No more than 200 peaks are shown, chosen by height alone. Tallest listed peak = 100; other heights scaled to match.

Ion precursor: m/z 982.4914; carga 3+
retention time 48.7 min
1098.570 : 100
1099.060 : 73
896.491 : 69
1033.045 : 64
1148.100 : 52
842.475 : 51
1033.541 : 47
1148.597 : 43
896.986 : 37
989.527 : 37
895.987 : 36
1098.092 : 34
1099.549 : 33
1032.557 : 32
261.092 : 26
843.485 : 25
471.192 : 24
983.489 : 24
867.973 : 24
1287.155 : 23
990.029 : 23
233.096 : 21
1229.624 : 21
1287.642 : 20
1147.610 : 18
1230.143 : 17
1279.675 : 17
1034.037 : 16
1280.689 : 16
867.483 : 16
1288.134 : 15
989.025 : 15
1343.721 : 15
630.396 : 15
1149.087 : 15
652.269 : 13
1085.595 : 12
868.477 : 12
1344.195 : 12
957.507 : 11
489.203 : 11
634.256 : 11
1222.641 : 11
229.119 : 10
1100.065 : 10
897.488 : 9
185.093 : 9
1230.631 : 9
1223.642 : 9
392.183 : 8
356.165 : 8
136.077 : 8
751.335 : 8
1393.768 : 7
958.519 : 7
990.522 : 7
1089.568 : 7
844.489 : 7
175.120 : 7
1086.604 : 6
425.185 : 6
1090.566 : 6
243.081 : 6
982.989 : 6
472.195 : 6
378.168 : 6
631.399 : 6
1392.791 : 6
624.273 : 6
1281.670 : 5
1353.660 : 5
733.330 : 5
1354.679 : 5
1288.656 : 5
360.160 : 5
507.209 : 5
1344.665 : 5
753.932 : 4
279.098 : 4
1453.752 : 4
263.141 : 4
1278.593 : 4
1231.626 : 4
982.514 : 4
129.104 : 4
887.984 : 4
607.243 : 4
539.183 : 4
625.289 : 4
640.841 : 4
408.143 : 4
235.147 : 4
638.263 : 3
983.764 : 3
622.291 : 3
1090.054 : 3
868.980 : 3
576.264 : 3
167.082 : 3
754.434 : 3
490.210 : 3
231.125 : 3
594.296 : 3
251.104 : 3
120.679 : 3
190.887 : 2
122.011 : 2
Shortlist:
1. EMLDYVMSWGPMLLGHKDPDVTAAIR (0.99)
Elemental formula: C131H205N33O38S3; Monoisotopic mass: 2944.4285 Da; Intensity explained: 38%; Cleavages seen: 14 of 25; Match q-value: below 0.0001; Residues the ladder does not order: E1-M2, L3-D4, P11-L14, G15-H16, P19-D20, V21-I25
Marked peaks: y(1) at 175.120, y(6) at 630.396, y(8) at 842.475, y(9) at 957.507, y(10) at 1085.595, y(12) at 1279.675, y(16)^2 at 867.483, y(17)^2 at 895.987, y(18)^2 at 989.025, y(19)^2 at 1032.557, y(21)^2 at 1147.610, b(2) at 261.092, b(4) at 489.203, b(5) at 652.269, b(6) at 751.335, b(2)-H2O at 243.081, b(3)-H2O at 356.165, b(4)-H2O at 471.192, b(5)-H2O at 634.256, b(6)-H2O at 733.330, a(2) at 233.096, a(5) at 624.273, internal MLD at 360.160, internal DYV at 378.168, internal LDY at 392.183, Imm-Y at 136.077, b(4)-H2O M+1 at 472.195, b(4) M+1 at 490.210, y(6) M+1 at 631.399, y(8) M+1 at 843.485, y(8) M+2 at 844.489, y(17)^2 M+1 at 896.491, y(17)^2 M+2 at 896.986, y(17)^2 M+3 at 897.488, y(9) M+1 at 958.519, y(10) M+1 at 1086.604, y(12) M+1 at 1280.689

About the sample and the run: The sample: material: cells; genotype: wild type; treatment: electron donor: methanol; dose: 20 mM; medium: sulfate basal medium with cobalt and vitamin B12; time: mid-exponential phase. Digestion protease: trypsin. Fragment spectra were generated by HCD and measured on Orbitrap Exploris 480.